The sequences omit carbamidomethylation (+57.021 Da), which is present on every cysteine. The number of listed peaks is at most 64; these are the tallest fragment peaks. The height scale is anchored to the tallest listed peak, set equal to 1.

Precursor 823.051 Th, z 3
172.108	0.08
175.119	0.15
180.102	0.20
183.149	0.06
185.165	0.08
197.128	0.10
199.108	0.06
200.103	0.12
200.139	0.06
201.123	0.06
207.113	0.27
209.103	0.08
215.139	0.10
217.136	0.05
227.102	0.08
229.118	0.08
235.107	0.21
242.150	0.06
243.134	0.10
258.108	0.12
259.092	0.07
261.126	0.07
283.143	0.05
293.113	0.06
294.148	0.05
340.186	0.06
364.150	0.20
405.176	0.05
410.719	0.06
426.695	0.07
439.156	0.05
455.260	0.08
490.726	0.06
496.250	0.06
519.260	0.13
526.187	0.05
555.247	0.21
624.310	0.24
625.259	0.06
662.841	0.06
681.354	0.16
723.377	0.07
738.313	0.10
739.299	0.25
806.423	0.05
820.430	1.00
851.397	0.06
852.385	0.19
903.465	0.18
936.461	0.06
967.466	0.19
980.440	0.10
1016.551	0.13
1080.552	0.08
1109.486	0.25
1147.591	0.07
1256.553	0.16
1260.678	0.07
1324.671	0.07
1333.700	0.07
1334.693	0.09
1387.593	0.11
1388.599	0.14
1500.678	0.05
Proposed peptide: HADN[Deamidated]SVNIQEFMIM[Oxidation]PVGASSFR (good, 95%)
Modifications: deamidation on N4 and oxidation on M14 | Elemental formula: C106H163N29O35S2 | Explained intensity: 66% | Organism: Acetivibrio thermocellus | Order taken from the database: H1-A2, D3-N4, G17-A18, S19-F21
Fragment assignments: 175.119 [y1], 496.250 [y4], 624.310 [y6], 723.377 [y7], 820.430 [y8], 410.719 [y8(2+)], 967.466 [y9], 1080.552 [y10], 209.103 [b2], 439.156 [b4], 526.187 [b5], 625.259 [b6], 739.299 [b7], 852.385 [b8], 426.695 [b8(2+)], 980.440 [b9], 490.726 [b9(2+)], 1109.486 [b10], 555.247 [b10(2+)], 1256.553 [b11], 1387.593 [b12], 1500.678 [b13], 903.465 [y9-CH4SO], 1016.551 [y10-CH4SO], 1147.591 [y11-CH4SO], 197.128 [internal PV], 207.113 [internal SF-CO], 235.107 [internal SF], 242.150 [internal IQ], 258.108 [internal QE], 261.126 [internal IM[Oxidation]], 405.176 [internal QEF], 455.260 [internal VNIQ], 1388.599 [b12 iso1]

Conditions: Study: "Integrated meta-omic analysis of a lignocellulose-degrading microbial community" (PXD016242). Conditions of this sample: organism: SEM1b microbial consortium (Ruminiclostridium thermocellum, Coprothermobacter proteolyticus, Methanothermobacter thermautotrophicus and others); material: cells from culture; medium: spruce cellulose medium; time: 13 h. Cleaved with trypsin. The measurements used Q Exactive as the mass spectrometer and HCD for fragmentation.